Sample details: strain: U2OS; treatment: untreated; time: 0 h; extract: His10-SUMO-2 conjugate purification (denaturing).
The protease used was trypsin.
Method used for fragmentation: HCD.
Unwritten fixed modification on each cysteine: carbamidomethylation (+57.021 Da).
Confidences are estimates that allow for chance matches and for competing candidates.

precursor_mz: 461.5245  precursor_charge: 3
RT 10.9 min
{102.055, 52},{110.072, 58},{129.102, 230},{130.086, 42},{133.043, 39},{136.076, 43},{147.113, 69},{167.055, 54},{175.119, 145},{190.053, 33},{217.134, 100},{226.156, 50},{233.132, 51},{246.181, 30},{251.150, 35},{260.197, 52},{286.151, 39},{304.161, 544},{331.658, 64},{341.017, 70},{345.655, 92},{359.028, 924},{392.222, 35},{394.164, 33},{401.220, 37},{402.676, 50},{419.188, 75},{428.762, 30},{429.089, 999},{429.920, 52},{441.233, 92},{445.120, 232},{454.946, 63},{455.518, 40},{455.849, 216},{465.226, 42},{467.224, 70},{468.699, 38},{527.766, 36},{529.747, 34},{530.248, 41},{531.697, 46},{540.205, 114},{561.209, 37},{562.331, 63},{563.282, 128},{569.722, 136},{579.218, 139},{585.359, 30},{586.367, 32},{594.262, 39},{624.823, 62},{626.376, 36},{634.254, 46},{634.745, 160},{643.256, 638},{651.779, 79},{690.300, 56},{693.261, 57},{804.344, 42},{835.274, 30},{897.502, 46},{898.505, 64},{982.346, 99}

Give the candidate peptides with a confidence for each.
1. PFRCENCDER (prob. 85%)
2. PFRCENCN[Deamidated]ER (prob. 5%)
Another sequence also explains some of the peaks.

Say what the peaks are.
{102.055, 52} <imm(E)>,{110.072, 58} <n/a>,{129.102, 230} <n/a>,{130.086, 42} <n/a>,{133.043, 39} <imm(C(cam))>,{136.076, 43} <n/a>,{147.113, 69} <n/a>,{167.055, 54} <n/a>,{175.119, 145} <y1>,{190.053, 33} <n/a>,{217.134, 100} <a2>,{226.156, 50} <n/a>,{233.132, 51} <n/a>,{246.181, 30} <n/a>,{251.150, 35} <n/a>,{260.197, 52} <n/a>,{286.151, 39} <y2-H2O>,{304.161, 544} <y2>,{331.658, 64} <n/a>,{341.017, 70} <n/a>,{345.655, 92} <b5^2>,{359.028, 924} <n/a>,{392.222, 35} <n/a>,{394.164, 33} <b6-NH3^2>,{401.220, 37} <n/a>,{402.676, 50} <b6^2>,{419.188, 75} <y3>,{428.762, 30} <n/a>,{429.089, 999} <n/a>,{429.920, 52} <n/a>,{441.233, 92} <n/a>,{445.120, 232} <n/a>,{454.946, 63} <n/a>,{455.518, 40} <parent-H2O^3>,{455.849, 216} <parent-NH3^3>,{465.226, 42} <n/a>,{467.224, 70} <n/a>,{468.699, 38} <n/a>,{527.766, 36} <n/a>,{529.747, 34} <n/a>,{530.248, 41} <n/a>,{531.697, 46} <b8-NH3^2>,{540.205, 114} <b8^2>,{561.209, 37} <y4-H2O>,{562.331, 63} <n/a>,{563.282, 128} <n/a>,{569.722, 136} <y8^2>,{579.218, 139} <y4>,{585.359, 30} <n/a>,{586.367, 32} <n/a>,{594.262, 39} <n/a>,{624.823, 62} <n/a>,{626.376, 36} <n/a>,{634.254, 46} <y9-H2O^2>,{634.745, 160} <y9-NH3^2>,{643.256, 638} <y9^2>,{651.779, 79} <n/a>,{690.300, 56} <b5>,{693.261, 57} <y5>,{804.344, 42} <b6>,{835.274, 30} <n/a>,{897.502, 46} <n/a>,{898.505, 64} <n/a>,{982.346, 99} <n/a>

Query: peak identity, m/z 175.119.
You are looking at y1 at m/z 175.119, which corresponds to the last residue (R), charge 1+.

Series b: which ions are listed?
b5, b6 and b8.

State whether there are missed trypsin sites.
Cleavage was missed after R3, for a total of 1.

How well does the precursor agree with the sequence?
With a calculated m/z of 461.5240, the error comes to +1.0 ppm.